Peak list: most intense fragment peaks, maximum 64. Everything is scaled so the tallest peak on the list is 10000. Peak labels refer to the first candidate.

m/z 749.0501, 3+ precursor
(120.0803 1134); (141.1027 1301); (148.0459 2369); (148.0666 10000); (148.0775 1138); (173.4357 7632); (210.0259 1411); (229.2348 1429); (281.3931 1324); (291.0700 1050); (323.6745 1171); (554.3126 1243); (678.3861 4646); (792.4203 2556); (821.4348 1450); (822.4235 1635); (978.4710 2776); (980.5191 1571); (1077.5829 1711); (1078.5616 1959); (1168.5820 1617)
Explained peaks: y6 678.3861, y9 +TSN 980.5191, y11 +TS 1168.5820, b8 792.4203, b10 +AD 978.4710, y21-H2O 2+ 1078.5616, a2 141.1027
Assignment: APPLNEGLADVTSTSNPASYIK
Certainty: 0.60
Runners-up: something else, 0.40
Precursor neutral mass: 2244.128 Da

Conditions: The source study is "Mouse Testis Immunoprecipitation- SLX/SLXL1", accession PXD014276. The sample comes from Mus musculus. The sample: material: testis lysate; treatment: SLX/SLXL1 antibody immunoprecipitation. Proteolysis: trypsin. Fragmented using HCD.